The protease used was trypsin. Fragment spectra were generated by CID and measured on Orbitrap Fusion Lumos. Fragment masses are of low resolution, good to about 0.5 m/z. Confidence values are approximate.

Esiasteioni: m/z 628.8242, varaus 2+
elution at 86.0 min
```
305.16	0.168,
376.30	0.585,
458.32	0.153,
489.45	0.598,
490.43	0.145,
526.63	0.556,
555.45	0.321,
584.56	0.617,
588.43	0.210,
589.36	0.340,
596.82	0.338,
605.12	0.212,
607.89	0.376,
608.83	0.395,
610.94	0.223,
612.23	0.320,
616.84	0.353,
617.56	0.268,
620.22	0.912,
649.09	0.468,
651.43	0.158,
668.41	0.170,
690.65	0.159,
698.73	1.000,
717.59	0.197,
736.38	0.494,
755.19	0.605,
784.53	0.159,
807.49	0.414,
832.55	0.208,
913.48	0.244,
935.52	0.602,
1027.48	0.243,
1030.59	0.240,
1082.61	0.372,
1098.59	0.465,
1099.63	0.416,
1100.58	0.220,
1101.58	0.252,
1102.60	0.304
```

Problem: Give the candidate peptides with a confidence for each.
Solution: (tmt)-NNMFAQFR [0.99]

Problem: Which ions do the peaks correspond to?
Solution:
y5	668.41
y7	913.48
b2	458.32
b3	589.36
b4	736.38
b5	807.49
b6	935.52
b7	1082.61
y2-NH3	305.16
y5-NH3	651.43
p-H2O++	620.22

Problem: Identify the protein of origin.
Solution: Exocyst complex component 6B (EXOC6B, Q9Y2D4), residues 778 to 785.

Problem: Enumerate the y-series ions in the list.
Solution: y5 and y7.